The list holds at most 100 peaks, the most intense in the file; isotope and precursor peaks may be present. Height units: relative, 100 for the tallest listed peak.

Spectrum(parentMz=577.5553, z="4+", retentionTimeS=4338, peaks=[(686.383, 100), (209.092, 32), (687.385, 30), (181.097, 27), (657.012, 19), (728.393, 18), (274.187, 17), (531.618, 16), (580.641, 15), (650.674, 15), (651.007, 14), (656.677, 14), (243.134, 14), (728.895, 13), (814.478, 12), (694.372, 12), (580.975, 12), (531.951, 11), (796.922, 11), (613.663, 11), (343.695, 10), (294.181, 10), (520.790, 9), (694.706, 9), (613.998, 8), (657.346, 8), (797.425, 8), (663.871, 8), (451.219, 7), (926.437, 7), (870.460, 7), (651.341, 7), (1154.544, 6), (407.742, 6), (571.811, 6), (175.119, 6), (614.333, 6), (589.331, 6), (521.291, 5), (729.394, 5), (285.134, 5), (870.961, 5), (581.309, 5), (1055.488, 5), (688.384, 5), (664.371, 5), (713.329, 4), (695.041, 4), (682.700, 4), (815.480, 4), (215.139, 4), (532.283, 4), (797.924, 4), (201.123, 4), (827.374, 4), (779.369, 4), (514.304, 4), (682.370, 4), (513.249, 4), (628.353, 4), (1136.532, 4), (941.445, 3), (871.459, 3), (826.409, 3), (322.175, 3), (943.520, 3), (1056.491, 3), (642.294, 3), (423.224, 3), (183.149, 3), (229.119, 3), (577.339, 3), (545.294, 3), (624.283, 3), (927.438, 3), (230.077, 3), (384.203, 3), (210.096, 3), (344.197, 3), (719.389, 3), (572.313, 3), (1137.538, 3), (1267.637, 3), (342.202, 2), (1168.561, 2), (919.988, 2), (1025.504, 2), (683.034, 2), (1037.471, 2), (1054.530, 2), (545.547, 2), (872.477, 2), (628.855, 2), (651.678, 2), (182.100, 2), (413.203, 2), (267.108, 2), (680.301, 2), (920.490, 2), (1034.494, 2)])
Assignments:
ion	m/z
y1	175.12
y2	274.19
y5	589.33
y6	686.38
y6^2+	343.70
y7	814.48
y7^2+	407.74
y10^2+	571.81
y11^2+	628.35
y12^2+	663.87
y13^2+	728.39
y14^2+	796.92
y14^3+	531.62
y15^2+	870.46
y15^3+	580.64
y16^2+	919.99
y16^3+	613.66
y17^3+	656.68
y18^3+	694.37
y19^4+	545.29
y13-18^2+	719.39
b2-18	209.09
b3-18	322.18
b4-18	451.22
b9-18	1034.49
EV-28 internal	201.12
IE-28 internal	215.14
EV internal	229.12
DN internal	230.08
IE internal	243.13
HE internal	267.11
FH internal	285.13
IEV internal	342.20
VFH internal	384.20
PSVE internal	413.20
EVFH internal	513.25
b2-18 isotope	210.10
y6^2+ isotope	344.20
y14^3+ isotope	531.95
y14^3+ 2nd isotope	532.28
y19^4+ isotope	545.55
y10^2+ isotope	572.31
y15^3+ isotope	580.98
y15^3+ 2nd isotope	581.31
y16^3+ isotope	614.00
y16^3+ 2nd isotope	614.33
y11^2+ isotope	628.86
y17^3+ isotope	657.01
y17^3+ 2nd isotope	657.35
y12^2+ isotope	664.37
y6 isotope	687.39
y6 2nd isotope	688.38
y18^3+ isotope	694.71
y18^3+ 2nd isotope	695.04
y13^2+ isotope	728.90
y13^2+ 2nd isotope	729.39
y14^2+ isotope	797.43
y14^2+ 2nd isotope	797.92
y7 isotope	815.48
y15^2+ isotope	870.96
y15^2+ 2nd isotope	871.46
y16^2+ isotope	920.49
Assignment: EPIEVFHEALDNVKPSVEVR
Confidence: confident
Not ruled out: -
Modified residues: none
Molecular formula: C103H163N27O33
Monoisotopic mass: 2306.1907 Da
Precursor mass error: +0.6 ppm
Explained intensity: 75%
Precursor neutral mass: 2306.192 Da
Stretches of unproven order: D11-V13, S16-E18

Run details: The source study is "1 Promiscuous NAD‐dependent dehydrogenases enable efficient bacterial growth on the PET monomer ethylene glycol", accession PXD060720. The biological material was derived from Paracoccus denitrificans SD1. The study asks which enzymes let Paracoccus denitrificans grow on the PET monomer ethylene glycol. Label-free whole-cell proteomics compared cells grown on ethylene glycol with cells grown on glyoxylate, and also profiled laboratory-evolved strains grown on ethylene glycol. Conditions of this sample: material: cells. enzyme=trypsin. The peptide ions were fragmented by HCD; the mass spectrometer was Orbitrap Exploris 480.